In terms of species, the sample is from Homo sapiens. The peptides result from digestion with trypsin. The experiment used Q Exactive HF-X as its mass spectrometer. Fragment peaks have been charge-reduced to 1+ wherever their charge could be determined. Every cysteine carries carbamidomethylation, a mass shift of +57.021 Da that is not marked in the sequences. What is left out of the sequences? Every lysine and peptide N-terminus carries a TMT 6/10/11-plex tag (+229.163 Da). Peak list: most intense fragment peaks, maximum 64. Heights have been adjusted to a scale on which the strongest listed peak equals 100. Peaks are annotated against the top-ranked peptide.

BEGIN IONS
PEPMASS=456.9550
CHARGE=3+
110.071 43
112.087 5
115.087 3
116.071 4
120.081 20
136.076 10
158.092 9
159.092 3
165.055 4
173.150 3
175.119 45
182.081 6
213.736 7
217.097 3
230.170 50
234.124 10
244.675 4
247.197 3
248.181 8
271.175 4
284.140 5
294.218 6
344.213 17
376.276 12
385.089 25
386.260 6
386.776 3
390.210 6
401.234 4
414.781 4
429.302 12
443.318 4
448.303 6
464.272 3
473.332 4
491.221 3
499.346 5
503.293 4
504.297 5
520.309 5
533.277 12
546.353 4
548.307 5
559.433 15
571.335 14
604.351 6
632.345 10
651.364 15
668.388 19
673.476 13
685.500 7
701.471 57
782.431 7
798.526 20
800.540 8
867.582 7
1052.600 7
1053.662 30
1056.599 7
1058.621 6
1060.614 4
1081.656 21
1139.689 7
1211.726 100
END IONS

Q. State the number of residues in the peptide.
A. A total of 7 residues.

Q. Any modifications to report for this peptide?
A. Modifications to report: none.

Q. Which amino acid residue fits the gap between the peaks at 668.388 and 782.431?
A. The distance between the peaks is 114.043, which fits the residue mass of asparagine (N), 114.043.

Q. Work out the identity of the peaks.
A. y1 +R at 175.119, y4 +PWI at 571.335, y5 +P at 668.388, y6 +N at 782.431, b1^2 +K at 294.218, b2 +N at 701.471, b3 +P at 798.526, b5 +PW at 1081.656, y1-17 at 158.092, y2-17 at 271.175, y5-17 at 651.364, a1 at 559.433, a2 at 673.476, a5 at 1053.662, imm(R-17) at 112.087, imm(W) at 159.092, intact tag at 230.170

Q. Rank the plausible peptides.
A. KNPPWIR (confidence 0.98)

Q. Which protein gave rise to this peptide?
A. Large ribosomal subunit protein uL24m (MRPL24, Q96A35), residues 34 to 40.

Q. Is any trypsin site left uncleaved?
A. Cleavage was missed after K1, for a total of 1.

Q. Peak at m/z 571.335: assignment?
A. Ion y4 is the peak at m/z 571.335: the last 4 residues (PWIR), charge 1+.